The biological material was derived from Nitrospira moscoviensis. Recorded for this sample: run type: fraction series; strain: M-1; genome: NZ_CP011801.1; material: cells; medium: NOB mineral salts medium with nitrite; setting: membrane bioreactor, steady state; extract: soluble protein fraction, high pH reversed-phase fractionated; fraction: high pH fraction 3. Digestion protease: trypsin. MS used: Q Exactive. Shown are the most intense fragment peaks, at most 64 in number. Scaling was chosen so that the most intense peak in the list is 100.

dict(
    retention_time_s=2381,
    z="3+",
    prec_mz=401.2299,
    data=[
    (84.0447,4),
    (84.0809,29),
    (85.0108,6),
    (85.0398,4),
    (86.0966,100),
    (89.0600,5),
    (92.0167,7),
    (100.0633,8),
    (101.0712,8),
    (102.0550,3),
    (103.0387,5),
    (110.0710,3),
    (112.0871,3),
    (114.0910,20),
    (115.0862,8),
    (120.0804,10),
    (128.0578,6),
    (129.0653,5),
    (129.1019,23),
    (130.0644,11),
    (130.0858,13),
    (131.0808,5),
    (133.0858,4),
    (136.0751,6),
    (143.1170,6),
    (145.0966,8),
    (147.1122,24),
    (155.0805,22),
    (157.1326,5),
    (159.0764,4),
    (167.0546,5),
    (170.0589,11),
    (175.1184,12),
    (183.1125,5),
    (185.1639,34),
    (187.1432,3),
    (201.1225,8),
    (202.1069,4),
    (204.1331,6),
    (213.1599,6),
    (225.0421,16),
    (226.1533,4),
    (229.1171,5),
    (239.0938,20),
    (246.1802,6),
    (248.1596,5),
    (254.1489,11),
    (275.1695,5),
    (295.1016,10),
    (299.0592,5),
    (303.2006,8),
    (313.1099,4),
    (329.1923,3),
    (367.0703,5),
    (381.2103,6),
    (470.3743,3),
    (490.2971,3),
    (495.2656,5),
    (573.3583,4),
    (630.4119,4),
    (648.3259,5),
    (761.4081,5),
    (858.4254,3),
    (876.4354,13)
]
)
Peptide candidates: {"LVLDLDRETK": "99%"}
Theoretical neutral mass: 1200.6714 Da | Matched intensity: 46% | Cleavages seen: 6 of 9 | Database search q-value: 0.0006 | From protein: N-acetylmuramoyl-L-alanine amidase (NITMOv2_3464, A0A0K2GFY4) | Location: 79-88 | Species: Nitrospira moscoviensis
Ions assigned: imm(L/I) (86.0966), a2 (185.1639), imm(K-NH3) (84.0809), y1 (147.1122), y1-H2O (129.1019), y1-NH3 (130.0858), y7 (876.4354), b2 (213.1599), y6++ (381.2103), y6 (761.4081), y2 (248.1596), y8++ (495.2656), y5 (648.3259), imm(E-H2O) (84.0447), imm(R-NH3) (112.0871), y7-H2O (858.4254), imm(E) (102.0550)